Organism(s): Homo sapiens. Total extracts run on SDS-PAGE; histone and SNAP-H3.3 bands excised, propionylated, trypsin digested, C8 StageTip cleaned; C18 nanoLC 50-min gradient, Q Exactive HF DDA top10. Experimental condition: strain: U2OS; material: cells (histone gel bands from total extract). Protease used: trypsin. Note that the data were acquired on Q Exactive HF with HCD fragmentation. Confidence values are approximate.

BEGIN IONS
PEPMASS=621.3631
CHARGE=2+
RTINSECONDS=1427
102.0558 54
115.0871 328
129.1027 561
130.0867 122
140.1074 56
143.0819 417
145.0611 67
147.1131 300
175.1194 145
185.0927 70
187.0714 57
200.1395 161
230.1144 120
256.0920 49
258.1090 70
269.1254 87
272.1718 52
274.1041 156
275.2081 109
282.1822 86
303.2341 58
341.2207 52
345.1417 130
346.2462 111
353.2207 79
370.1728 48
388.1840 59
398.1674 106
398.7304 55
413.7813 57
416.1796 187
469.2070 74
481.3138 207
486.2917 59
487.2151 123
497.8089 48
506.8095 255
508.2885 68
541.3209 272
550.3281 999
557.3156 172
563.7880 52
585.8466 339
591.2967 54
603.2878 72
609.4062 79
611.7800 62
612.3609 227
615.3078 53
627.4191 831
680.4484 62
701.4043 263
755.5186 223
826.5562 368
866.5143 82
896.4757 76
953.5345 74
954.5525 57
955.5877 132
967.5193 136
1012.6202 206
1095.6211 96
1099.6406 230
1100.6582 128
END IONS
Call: AASGEAKPK(prop)AKK
Conf.: 0.85
Competing matches: something unlisted [0.15]
Modifications: propionylation on K9
Molecular formula: C54H96N16O17
Theoretical neutral mass: 1240.7139 Da
Error: -1.8 ppm
Share of listed intensity explained: 82%
Backbone bonds with an ion: 10 of 11
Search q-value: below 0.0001
Neutral mass: 1240.712 Da
Residues the ladder does not order: P8-K9
Fragment assignments: 147.1131 = y1, 275.2081 = y2, 346.2462 = y3, 627.4191 = y5, 755.5186 = y6, 826.5562 = y7, 413.7813 = y7^2+, 955.5877 = y8, 1012.6202 = y9, 506.8095 = y9^2+, 1099.6406 = y10, 550.3281 = y10^2+, 585.8466 = y11^2+, 143.0819 = b2, 230.1144 = b3, 416.1796 = b5, 487.2151 = b6, 615.3078 = b7, 896.4757 = b9, 967.5193 = b10, 1095.6211 = b11, 129.1027 = y1-H2O, 130.0867 = y1-NH3, 497.8089 = y9-H2O^2+, 541.3209 = y10-H2O^2+, 269.1254 = b4-H2O, 398.1674 = b5-H2O, 469.2070 = b6-H2O, 115.0871 = a2, 388.1840 = a5, 612.3609 = parent-H2O^2+, 145.0611 = int(SG), 187.0714 = int(GE), 200.1395 = int(AK), 256.0920 = int(SGE-H2O), 258.1090 = int(GEA), 274.1041 = int(SGE), 282.1822 = int(PK(prop)), 345.1417 = int(ASGE), 353.2207 = int(PK(prop)A), 481.3138 = int(AKPK(prop)), 102.0558 = imm E